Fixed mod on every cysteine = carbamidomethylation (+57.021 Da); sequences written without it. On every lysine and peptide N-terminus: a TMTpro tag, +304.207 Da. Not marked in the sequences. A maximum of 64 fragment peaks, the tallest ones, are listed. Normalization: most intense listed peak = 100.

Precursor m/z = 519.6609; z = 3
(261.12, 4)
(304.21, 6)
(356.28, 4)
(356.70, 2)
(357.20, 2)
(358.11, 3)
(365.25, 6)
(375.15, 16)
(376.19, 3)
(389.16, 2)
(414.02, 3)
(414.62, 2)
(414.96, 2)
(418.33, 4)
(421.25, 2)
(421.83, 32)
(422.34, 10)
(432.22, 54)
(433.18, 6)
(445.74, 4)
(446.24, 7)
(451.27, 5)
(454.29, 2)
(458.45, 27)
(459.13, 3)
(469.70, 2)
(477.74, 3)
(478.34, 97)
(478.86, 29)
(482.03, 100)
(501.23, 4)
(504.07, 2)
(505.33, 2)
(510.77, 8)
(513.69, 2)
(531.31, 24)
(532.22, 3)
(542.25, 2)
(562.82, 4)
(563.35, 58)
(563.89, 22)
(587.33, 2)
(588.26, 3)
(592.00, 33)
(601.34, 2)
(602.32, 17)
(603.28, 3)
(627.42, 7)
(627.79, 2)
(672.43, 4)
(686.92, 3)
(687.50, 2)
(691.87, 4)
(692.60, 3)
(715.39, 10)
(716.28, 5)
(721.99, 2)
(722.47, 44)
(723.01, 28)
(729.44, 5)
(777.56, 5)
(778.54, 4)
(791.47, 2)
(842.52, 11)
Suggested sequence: LPTLLLAVGAER, confident, 99%
Modifications: only the fixed ones | Molecular formula: C65[13C]7H126N16[15N]2O19 | Intensity explained: 51% | Protein match: Lysine--tRNA ligase (lysS, A0A291QD73) | Protein's organism: Streptomyces formicae | Stretches of unproven order: P2-L4, E11-R12
Assignments: 304.21 is y_2+; 375.15 is y_3+; 376.19 is y_3+ M+1; 418.33 is b_1+; 421.83 is b_5++; 432.22 is y_4+; 433.18 is y_4+ M+1; 478.34 is b_6++; 531.31 is y_5+; 532.22 is y_5+ M+1; 563.35 is b_8++; 592.00 is b_9++; 602.32 is y_6+; 603.28 is y_6+ M+1; 627.42 is b_10++; 715.39 is y_7+; 716.28 is y_7+ M+1; 729.44 is b_4+; 842.52 is b_5+

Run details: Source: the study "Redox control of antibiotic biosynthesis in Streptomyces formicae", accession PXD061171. The material is from Streptomyces formicae. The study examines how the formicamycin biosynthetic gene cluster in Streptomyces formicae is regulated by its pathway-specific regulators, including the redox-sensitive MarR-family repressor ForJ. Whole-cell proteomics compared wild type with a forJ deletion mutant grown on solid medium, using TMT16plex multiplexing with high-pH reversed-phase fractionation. Sample conditions: material: whole-cell biomass; medium: SFM agar; time: 5 days growth. Peptides were generated by digestion with trypsin. Peptides were fragmented with CID and the spectra were recorded on Orbitrap Eclipse. Fragment masses are of low resolution, good to about 0.5 m/z.